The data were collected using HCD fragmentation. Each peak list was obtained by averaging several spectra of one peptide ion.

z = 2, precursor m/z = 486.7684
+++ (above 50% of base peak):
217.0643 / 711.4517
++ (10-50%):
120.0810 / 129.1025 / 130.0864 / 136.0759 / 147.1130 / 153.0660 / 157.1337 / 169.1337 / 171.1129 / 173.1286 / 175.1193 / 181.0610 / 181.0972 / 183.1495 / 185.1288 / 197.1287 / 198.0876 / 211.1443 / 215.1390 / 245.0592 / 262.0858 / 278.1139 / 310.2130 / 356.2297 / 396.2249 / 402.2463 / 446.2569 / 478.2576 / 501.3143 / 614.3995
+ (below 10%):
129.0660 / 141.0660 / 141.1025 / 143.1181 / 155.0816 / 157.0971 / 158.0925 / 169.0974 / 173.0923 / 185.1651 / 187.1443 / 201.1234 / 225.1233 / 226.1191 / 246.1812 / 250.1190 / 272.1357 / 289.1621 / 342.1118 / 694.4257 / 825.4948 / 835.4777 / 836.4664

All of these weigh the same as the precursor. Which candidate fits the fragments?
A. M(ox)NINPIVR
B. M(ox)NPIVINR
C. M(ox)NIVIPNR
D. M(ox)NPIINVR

Answer: B, M(ox)NPIVINR. Matching the b and y ions to the spectrum gives 5 for A, 9 for B, 6 for C and 7 for D.

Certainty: almost certain
Peak assignments: 158.0925 = y1-NH3 | 175.1193 = y1 | 198.0876 = b2-CH4SO | 245.0592 = b2-NH3 | 262.0858 = b2 | 272.1357 = y2-NH3 | 289.1621 = y2 | 310.2130 = internal PIV | 342.1118 = b3-NH3 | 356.2297 = y6²⁺ | 402.2463 = y3 | 478.2576 = precursor-NH3²⁺ | 501.3143 = y4 | 614.3995 = y5 | 694.4257 = y6-NH3 | 711.4517 = y6 | 825.4948 = y7